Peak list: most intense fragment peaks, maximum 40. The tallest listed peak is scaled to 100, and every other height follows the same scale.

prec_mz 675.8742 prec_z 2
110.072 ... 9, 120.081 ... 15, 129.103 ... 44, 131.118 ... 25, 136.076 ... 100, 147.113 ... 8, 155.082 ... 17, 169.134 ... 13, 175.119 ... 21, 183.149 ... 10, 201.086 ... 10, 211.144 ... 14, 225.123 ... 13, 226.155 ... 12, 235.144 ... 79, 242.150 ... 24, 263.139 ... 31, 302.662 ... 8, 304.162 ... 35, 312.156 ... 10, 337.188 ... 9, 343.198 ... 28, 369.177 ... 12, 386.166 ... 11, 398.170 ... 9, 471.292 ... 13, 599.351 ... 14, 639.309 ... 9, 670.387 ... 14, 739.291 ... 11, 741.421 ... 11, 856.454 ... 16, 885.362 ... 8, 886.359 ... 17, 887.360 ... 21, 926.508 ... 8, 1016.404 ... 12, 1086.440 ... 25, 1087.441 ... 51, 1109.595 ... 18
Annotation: {"b2-NH3": 225.123, "b2": 242.150, "y3": 343.198, "y4": 471.292, "y6": 599.351, "y7": 670.387, "y8": 741.421, "y9": 856.454, "y12": 1109.595}
Candidate sequences: {"IQGPVDAAGAKPLN": "99%"}
Mods: none | Error: +2.6 ppm | Explained intensity: 19% | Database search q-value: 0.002 | Protein match: Filamin (EmuJ_000716400, A0A068YBP2) | Order not shown by the fragments: I1-Q2, G3-V5, G9-A10, P12-N14

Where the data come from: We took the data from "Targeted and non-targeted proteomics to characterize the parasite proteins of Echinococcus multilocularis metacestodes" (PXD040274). organism=Echinococcus multilocularis. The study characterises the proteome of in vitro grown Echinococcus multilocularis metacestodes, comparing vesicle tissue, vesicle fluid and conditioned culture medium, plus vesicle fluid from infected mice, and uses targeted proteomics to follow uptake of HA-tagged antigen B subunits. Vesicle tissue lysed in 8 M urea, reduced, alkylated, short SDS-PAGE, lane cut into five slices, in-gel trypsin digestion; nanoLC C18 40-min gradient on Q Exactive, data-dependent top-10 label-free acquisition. Sample conditions: material: metacestode vesicle tissue; method: nanoLC C18, Q Exactive, data-dependent label-free. Proteins were digested with trypsin. Fragmented using HCD.